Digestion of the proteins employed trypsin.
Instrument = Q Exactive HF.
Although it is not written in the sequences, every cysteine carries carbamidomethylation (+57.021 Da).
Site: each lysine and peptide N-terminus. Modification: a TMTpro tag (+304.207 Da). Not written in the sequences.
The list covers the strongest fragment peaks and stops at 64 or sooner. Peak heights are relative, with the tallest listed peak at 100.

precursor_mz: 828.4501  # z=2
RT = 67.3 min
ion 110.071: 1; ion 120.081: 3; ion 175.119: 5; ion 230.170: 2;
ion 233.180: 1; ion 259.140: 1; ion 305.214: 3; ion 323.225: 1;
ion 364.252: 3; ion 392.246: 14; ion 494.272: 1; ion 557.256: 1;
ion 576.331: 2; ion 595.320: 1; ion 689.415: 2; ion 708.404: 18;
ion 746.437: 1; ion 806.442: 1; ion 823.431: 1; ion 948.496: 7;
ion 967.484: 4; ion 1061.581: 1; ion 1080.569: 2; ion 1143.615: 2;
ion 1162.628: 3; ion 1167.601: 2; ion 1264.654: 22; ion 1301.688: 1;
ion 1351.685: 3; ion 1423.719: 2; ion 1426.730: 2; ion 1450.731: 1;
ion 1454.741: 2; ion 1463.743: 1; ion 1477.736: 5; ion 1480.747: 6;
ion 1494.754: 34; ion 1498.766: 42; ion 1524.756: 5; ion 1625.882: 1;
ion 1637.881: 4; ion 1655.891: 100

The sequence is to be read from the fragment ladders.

The precursor appears at m/z 828.4501 with charge 2+; its neutral mass is 1654.886 Da.

y ions, from the C-terminus, starting at water plus a proton (19.018):
y1 175.119: +156.101 = R
y? 494.272: +319.153 = a mass that would fit R + Y
y? 595.320: +101.048 = T
y? 708.404: +113.084 = L/I
y? 823.431: +115.027 = D
y? 967.484: +144.053 = a mass that would fit G + S
y? 1080.569: +113.085 = L/I
y? 1167.601: +87.032 = S
y? 1264.654: +97.053 = P
Last y -> MH+ (whole peptide): 391.24 = S with the terminal +304.21

b series, reading in from the N-terminus, initial value a proton (1.007):
b1 392.246: +391.239 = S with the terminal +304.21
b3 576.331: +184.085 = a mass that would fit P + S
b4 689.415: +113.084 = L/I
b5 746.437: +57.022 = G
b7 948.496: +202.059 = a mass that would fit A + M, or D + S
b8 1061.581: +113.085 = L/I
b9 1162.628: +101.047 = T

b 746.437 plus y 823.431 differs from the neutral mass plus two protons by 87.03 = S

Sequence with mass gaps: SPSLGSDLT{319.153}R. L stands for leucine or isoleucine, which have the same mass.

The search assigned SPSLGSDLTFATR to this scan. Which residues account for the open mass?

319.153: FAT, 319.153 by calculation
Total: 1654.885 Da calculated, 1654.886 Da from the precursor.

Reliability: near certain
Peak identities:
- 120.081: imm. F
- 175.119: y1
- 259.140: y2-NH3
- 305.214: cleaved tag
- 364.252: a1
- 392.246: b1
- 494.272: y4
- 557.256: internal PSLGSD
- 576.331: b3
- 595.320: y5
- 689.415: b4
- 708.404: y6
- 746.437: b5
- 823.431: y7
- 948.496: b7
- 967.484: y9
- 1061.581: b8
- 1080.569: y10
- 1162.628: b9
- 1167.601: y11
- 1264.654: y12
- 1655.891: prec